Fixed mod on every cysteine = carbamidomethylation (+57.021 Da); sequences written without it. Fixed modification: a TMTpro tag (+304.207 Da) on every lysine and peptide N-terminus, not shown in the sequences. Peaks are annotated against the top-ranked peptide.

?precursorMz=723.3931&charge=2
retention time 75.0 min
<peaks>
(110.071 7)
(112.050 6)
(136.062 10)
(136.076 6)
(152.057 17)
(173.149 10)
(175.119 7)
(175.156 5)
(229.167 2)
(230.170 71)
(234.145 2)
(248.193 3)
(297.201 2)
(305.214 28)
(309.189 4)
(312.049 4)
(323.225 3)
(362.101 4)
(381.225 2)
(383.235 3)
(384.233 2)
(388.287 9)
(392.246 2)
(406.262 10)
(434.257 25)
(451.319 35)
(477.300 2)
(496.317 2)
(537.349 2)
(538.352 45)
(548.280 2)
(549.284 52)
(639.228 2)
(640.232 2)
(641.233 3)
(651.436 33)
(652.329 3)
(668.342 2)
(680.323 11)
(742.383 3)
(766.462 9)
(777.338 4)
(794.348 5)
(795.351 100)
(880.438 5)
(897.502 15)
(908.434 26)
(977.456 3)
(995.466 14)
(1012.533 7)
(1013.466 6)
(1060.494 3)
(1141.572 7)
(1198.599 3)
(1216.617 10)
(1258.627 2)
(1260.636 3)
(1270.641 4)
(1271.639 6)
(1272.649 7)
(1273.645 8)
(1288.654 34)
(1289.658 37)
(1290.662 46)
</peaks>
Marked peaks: 795.351: b4, 549.284: b2, 538.352: y2, 451.319: y1, 651.436: y3, 305.214: tag ion, 908.434: b5, 434.257: b1, 897.502: y5, 995.466: b6, 680.323: b3, 406.262: a1, 766.462: y4, 1012.533: y6, 880.438: a5, 362.101: int DMD, 777.338: b4-H2O, 652.329: a3, 977.456: b6-H2O
Putative IDs:
1. EDMDISK, high
Modifications: only the fixed ones; Elemental formula: C49[13C]14H106N10[15N]4O21S; Theoretical neutral mass: 1444.7729 Da; Precursor error: -0.8 ppm; Bond coverage: 6 of 6; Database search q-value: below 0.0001; Measured neutral mass: 1444.772 Da; Order not shown by the fragments: none

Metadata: The sample was obtained from Homo sapiens. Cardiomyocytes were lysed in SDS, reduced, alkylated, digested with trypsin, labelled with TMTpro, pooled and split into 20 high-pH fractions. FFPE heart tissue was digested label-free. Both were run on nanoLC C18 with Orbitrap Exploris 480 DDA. Proteins were subjected to digestion with trypsin. Which instrument and fragmentation? Orbitrap Exploris 480 and HCD.